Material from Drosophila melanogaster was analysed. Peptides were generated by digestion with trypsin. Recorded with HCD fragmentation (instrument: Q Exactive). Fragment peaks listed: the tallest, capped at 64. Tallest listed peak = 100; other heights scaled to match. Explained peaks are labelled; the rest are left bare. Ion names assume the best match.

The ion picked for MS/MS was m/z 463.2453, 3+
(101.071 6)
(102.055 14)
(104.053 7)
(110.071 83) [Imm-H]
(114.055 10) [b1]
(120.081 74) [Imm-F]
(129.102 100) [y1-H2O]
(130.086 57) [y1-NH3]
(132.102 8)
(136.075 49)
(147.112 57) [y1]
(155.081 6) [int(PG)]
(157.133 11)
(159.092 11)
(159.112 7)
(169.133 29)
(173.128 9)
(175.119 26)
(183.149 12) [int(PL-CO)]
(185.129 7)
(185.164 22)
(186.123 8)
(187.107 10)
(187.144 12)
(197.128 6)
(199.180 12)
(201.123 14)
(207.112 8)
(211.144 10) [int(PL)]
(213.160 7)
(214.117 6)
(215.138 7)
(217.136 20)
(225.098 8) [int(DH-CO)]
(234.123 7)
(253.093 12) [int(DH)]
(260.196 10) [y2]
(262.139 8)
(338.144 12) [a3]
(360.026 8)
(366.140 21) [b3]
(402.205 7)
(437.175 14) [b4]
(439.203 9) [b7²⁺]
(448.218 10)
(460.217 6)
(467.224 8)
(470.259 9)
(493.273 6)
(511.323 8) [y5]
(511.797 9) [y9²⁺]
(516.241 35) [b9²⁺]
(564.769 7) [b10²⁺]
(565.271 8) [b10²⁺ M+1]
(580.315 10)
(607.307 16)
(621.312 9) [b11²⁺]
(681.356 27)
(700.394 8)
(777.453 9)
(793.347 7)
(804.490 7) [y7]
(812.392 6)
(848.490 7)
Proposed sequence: [+42.0106]-ADHAFHRPGPLK
Certainty: almost certain
Mods: acetylation on the N-terminus
Precursor mass error: -1.1 ppm
Explained intensity: 55%
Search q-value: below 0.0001
Precursor neutral mass: 1386.714 Da
Order taken from the database: D2-H3, H6-R7, P8-G9